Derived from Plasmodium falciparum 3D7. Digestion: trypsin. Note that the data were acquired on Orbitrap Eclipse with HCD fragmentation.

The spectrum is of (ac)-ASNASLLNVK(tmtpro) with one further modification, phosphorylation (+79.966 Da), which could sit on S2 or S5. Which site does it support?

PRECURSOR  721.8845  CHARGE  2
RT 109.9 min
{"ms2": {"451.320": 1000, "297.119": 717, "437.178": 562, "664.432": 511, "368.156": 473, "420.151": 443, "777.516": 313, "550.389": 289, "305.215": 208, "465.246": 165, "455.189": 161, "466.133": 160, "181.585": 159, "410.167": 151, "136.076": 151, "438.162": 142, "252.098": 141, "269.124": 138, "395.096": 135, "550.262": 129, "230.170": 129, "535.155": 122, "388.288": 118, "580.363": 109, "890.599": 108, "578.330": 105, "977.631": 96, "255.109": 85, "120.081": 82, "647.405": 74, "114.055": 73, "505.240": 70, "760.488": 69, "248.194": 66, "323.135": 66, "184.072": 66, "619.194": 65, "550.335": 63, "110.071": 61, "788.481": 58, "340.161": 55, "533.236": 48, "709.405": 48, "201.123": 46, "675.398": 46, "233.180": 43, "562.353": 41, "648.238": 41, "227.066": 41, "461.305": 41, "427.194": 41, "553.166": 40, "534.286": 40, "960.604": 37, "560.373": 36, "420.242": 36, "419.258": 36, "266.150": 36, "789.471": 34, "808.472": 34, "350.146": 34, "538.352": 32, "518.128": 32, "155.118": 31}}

The signal assigned to b3 at 395.096, b4 at 466.133 and y6 at 977.631 is compatible with S2 and not with S5. (ac)-AS(ph)NASLLNVK(tmtpro), modified at S2.

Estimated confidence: near certain
Peak assignments: 451.320 y1, 297.119 b3-H3PO4, 664.432 y3, 368.156 b4-H3PO4, 777.516 y4, 550.389 y2, 305.215 whole tag, 455.189 b5-H3PO4, 466.133 b4, 395.096 b3, 535.155 b5-H2O, 890.599 y5, 977.631 y6, 647.405 y3-NH3, 114.055 b1, 760.488 y4-NH3, 201.123 int. SL, 648.238 b6-H2O, 553.166 b5, 960.604 y6-NH3